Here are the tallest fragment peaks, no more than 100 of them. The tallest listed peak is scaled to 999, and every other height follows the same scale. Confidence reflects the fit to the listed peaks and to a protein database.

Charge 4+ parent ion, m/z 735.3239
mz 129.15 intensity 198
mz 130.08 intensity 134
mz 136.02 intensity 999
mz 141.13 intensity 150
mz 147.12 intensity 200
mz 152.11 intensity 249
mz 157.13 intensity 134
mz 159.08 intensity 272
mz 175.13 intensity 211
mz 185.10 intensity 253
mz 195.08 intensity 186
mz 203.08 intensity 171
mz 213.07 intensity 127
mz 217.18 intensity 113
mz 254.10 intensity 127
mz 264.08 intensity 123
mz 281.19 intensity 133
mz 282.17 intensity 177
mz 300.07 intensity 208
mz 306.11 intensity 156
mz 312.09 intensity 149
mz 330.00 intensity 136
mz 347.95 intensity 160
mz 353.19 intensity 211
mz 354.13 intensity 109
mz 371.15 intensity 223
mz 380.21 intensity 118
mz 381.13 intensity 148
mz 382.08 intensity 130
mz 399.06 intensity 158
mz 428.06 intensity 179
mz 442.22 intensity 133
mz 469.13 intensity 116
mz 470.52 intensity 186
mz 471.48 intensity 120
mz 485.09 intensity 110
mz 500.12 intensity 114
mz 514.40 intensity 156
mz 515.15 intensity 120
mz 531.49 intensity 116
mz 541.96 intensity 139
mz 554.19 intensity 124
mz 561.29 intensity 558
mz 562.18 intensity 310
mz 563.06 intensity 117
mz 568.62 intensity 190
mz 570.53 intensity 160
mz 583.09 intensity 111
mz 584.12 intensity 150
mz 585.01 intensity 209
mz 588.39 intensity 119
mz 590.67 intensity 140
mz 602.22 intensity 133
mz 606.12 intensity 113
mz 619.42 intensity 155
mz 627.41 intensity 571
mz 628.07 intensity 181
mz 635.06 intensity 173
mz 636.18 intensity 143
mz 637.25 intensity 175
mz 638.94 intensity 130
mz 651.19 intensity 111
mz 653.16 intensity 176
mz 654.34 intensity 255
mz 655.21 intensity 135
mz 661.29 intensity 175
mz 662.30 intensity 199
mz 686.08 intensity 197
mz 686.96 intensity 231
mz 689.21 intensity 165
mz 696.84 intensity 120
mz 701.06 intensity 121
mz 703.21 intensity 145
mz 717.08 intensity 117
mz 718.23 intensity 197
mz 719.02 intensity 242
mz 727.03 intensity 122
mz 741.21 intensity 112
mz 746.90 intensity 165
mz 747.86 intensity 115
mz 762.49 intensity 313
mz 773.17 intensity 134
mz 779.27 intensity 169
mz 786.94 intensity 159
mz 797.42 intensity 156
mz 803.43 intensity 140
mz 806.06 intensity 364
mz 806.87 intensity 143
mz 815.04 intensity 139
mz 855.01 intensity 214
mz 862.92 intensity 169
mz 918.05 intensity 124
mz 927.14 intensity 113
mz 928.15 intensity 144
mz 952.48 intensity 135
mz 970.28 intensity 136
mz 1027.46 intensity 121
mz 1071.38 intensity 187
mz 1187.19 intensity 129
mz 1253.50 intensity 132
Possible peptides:
- ETSVEGPGGSSELSSNS[+79.9663]PESHNKPTTSR, very likely
- ETSVEGPGGSSELSS[+79.9663]NSPESHNKPTTSR, long shot
Modified residues: phosphorylation on S17
Error: +1.3 ppm
Organism: Mus musculus
Neutral mass: 2937.266 Da
Order not shown by the fragments: E1-L13, S14-S17, P18-E19, S20-H21, P24-S27
Annotated peaks (top candidate): y11²⁺ 627.41, y5 561.29, y15-H3PO4²⁺ 806.06, y14-H3PO4²⁺ 762.49, y15²⁺ 855.01, y1 175.13, a2 203.08, y6 689.21, y7 803.43, y1-H2O 157.13, y11 1253.50, b2-H2O 213.07, y9 1027.46

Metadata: The sample was obtained from Mus musculus. Recorded for this sample: material: endothelial cells; extract: phosphopeptide enrichment, TiO2. Instrument = Orbitrap Fusion Lumos. Low-resolution MS/MS; allow 0.5 m/z on fragment masses.